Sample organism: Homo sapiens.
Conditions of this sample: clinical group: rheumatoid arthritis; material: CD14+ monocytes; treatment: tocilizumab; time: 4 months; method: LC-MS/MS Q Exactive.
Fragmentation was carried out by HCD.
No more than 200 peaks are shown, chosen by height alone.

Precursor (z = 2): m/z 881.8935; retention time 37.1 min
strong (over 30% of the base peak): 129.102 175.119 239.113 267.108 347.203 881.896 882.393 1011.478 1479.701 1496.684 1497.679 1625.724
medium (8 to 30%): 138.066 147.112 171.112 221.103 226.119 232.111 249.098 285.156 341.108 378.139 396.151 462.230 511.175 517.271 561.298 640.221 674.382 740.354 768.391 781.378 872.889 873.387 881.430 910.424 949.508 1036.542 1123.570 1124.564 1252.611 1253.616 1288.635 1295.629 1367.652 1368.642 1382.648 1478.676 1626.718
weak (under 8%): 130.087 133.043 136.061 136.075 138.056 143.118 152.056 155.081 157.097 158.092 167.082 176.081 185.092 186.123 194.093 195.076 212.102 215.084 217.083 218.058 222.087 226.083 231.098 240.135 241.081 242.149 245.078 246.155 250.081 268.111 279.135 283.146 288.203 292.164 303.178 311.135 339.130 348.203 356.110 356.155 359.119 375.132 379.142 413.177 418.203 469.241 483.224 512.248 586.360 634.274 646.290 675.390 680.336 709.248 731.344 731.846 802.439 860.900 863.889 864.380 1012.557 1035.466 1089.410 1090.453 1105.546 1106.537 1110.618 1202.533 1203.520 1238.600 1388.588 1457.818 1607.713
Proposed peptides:
1) HEEDESSFQLVDTAR 99%
Calculated monoisotopic mass: 1761.7806 Da; Backbone bonds with an ion: 14 of 14; Protein: Eukaryotic translation initiation factor 3 subunit D (EIF3D, O15371); Species: Homo sapiens; Precursor neutral mass: 1761.772 Da; Order not shown by the fragments: none
Assigned peaks: 175.119 y1, 246.155 y2, 347.203 y3, 462.230 y4, 561.298 y5, 674.382 y6, 802.439 y7, 949.508 y8, 1036.542 y9, 1123.570 y10, 1252.611 y11, 1367.652 y12, 1496.684 y13, 1625.724 y14, 267.108 b2, 396.151 b3, 511.175 b4, 640.221 b5, 1089.410 b9, 158.092 y1-NH3, 1106.537 y10-NH3, 1478.676 y13-H2O, 1607.713 y14-H2O, 249.098 b2-H2O, 378.139 b3-H2O, 709.248 b6-H2O, 239.113 a2, 872.889 precursor-H2O++, 881.896 precursor++, 217.083 internal-ES, 242.149 internal-QL, 245.078 internal-ED, 268.111 b2 isotope, 348.203 y3 isotope, 379.142 b3-H2O isotope, 675.390 y6 isotope, 873.387 precursor-H2O++ isotope, 882.393 precursor++ isotope, 1124.564 y10 isotope, 1253.616 y11 isotope, 1497.679 y13 isotope, 1626.718 y14 isotope